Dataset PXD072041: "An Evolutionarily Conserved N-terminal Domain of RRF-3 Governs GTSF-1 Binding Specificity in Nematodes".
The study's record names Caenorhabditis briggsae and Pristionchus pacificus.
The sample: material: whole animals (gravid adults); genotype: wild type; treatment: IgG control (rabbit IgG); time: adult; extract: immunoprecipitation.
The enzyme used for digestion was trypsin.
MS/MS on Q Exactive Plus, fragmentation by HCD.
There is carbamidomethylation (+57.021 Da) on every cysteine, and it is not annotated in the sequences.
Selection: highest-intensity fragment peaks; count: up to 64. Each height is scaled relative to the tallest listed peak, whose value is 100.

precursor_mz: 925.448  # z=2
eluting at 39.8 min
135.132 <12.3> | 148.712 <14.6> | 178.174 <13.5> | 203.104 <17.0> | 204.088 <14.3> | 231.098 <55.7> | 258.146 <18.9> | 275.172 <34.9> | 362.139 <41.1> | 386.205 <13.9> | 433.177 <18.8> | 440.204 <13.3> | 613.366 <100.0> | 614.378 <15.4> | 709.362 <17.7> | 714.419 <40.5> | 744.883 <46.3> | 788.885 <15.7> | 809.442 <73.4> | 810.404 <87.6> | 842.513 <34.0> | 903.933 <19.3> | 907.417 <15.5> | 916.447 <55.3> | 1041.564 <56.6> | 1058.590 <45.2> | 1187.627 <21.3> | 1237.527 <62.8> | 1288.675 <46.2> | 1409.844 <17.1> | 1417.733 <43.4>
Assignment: TEMAETESEKTPLQQK
Match probability: 0.99
Chemical formula: C76H128N20O31S | Matched intensity: 79% | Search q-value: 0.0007 | Source protein: Calcium-transporting ATPase (WBGene00275943, A0A2A6BBJ4) | Position in protein: 239-254 | Protein's organism: Pristionchus pacificus
Fragment annotation:
135.132 <12.3> n/a | 148.712 <14.6> n/a | 178.174 <13.5> n/a | 203.104 <17.0> a2 | 204.088 <14.3> n/a | 231.098 <55.7> b2 | 258.146 <18.9> y2-NH3 | 275.172 <34.9> y2 | 362.139 <41.1> b3 | 386.205 <13.9> y3-NH3 | 433.177 <18.8> b4 | 440.204 <13.3> n/a | 613.366 <100.0> y5 | 614.378 <15.4> n/a | 709.362 <17.7> y12²⁺ | 714.419 <40.5> y6 | 744.883 <46.3> y13²⁺ | 788.885 <15.7> n/a | 809.442 <73.4> n/a | 810.404 <87.6> y14²⁺ | 842.513 <34.0> y7 | 903.933 <19.3> n/a | 907.417 <15.5> n/a | 916.447 <55.3> precursor-H2O²⁺ | 1041.564 <56.6> y9-NH3 | 1058.590 <45.2> y9 | 1187.627 <21.3> y10 | 1237.527 <62.8> b11 | 1288.675 <46.2> y11 | 1409.844 <17.1> n/a | 1417.733 <43.4> y12